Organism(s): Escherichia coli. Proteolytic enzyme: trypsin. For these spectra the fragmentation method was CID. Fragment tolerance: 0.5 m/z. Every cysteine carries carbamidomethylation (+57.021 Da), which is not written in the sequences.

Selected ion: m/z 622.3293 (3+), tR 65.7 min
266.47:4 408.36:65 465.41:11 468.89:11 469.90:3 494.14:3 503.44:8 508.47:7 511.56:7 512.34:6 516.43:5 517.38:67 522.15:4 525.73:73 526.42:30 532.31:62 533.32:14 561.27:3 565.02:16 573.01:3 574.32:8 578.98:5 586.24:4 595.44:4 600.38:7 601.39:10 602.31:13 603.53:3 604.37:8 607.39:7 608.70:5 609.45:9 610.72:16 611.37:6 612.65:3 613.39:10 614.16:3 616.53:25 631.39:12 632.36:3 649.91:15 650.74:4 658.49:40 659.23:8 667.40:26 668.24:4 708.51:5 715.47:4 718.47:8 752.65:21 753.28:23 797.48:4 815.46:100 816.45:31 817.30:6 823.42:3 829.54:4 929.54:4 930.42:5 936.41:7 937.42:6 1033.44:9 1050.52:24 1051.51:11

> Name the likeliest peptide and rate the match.
- LQAHPEM(+15.99)LNPSVPLFR: 0.99

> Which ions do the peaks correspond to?
y4+ 532.31
y5+ 631.39
y6+ 718.47
y7+ 815.46
y7++ 408.36
y8+ 929.54
y8++ 465.41
y10++ 595.44
y12++ 708.51
b7+ 823.42
b8+ 936.41
b8++ 468.89
b9+ 1050.52
b9++ 525.73
b10++ 574.32
b12++ 667.40
y5-H2O+ 613.39
y7-H2O+ 797.48
precursor-H2O+++ 616.53
y4+ isotope 533.32
y5+ isotope 632.36
y7+ isotope 816.45
b9+ isotope 1051.51

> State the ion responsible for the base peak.
The peak at m/z 815.46 is assigned to y7+, which represents the last 7 residues (PSVPLFR), charge 1+.

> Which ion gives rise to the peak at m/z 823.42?
The peak at m/z 823.42 belongs to b7+, i.e. the first 7 residues (LQAHPEM), charge 1+.